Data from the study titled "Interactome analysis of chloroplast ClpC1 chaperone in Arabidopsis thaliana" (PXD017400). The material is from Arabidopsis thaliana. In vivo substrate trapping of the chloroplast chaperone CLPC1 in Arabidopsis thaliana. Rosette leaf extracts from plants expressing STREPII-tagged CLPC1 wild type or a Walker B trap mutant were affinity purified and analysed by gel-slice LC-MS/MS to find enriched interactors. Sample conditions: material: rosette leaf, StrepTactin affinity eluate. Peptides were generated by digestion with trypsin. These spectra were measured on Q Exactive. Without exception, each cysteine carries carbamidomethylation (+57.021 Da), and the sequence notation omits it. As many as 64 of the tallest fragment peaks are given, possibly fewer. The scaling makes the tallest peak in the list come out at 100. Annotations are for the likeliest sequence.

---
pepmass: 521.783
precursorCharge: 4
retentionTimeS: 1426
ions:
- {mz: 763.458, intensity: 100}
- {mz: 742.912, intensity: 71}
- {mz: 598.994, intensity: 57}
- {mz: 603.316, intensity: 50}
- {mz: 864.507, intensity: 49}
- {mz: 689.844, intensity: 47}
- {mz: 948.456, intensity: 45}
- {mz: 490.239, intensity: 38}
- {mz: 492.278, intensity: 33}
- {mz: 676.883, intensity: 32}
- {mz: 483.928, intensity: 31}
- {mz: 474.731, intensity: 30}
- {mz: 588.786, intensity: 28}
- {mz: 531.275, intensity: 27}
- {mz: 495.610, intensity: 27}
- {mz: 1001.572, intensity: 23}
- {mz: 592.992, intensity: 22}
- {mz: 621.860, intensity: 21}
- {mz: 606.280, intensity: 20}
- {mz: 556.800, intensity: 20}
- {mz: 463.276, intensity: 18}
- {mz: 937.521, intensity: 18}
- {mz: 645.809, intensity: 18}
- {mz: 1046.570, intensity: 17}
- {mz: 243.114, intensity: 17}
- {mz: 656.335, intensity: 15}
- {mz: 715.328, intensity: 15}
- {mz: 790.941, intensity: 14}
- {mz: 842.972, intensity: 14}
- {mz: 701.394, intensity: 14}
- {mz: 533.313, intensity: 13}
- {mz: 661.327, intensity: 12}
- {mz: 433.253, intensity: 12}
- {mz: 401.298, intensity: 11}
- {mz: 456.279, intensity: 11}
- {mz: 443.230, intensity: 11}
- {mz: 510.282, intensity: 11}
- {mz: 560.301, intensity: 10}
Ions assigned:
mz,ion
763.46,y6
864.51,y7 +T
1001.57,y8 +H
621.86,y10++ +LQ
742.91,y12++ +NQ
495.61,y12+++
842.97,y14++ +SL
661.33,b12++
492.28,y8-H2O++
556.80,y9-NH3++
676.88,y11-H2O++
790.94,y13-NH3++
443.23,internal QSLN
Rank 1: AAEQSLNQLQHTPQHLIR
Confidence: fairly confident, 90%
Runners-up: none in contention
Modified residues: none
Calculated monoisotopic mass: 2083.0923 Da
Intensity explained: 42%
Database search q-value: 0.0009